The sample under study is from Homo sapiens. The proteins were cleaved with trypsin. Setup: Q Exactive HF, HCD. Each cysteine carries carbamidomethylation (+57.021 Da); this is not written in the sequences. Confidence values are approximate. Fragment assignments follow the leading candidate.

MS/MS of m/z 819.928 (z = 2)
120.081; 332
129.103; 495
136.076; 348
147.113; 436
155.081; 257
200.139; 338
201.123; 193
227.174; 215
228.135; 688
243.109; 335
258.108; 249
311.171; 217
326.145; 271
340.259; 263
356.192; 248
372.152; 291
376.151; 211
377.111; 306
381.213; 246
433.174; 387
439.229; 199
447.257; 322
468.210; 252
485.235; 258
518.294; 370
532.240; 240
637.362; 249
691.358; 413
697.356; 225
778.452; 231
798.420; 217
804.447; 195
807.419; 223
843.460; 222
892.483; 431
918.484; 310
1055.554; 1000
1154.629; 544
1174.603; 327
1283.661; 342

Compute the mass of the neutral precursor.
First m/z − 1.00728, then × 2: 1637.841 Da.

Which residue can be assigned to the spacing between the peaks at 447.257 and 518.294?
The interval measures 71.037 and matches alanine (A), residue mass 71.037.

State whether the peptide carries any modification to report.
None to report.

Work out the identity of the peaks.
y1 +K at 147.113; y5 at 447.257; y6 +A at 518.294; y8 +FL at 778.452; y9 +N at 892.483; y10 +Y at 1055.554; y11 +V at 1154.629; y12 +E at 1283.661; b2 +IN at 228.135; b3 +Q at 356.192; b4 +E at 485.235; y1-H2O at 129.103; y2-NH3 at 201.123; y8-NH3++ at 381.213; y13-H2O++ at 697.356; b4-NH3 at 468.210; b10-H2O at 1174.603; a2 at 200.139; int. NQ at 243.109; int. QE at 258.108; int. NQE at 372.152; immonium F at 120.081; immonium Y at 136.076

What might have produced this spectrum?
INQEVYNFLATAGAK
Estimated confidence: almost certain, 99%
Runners-up: none found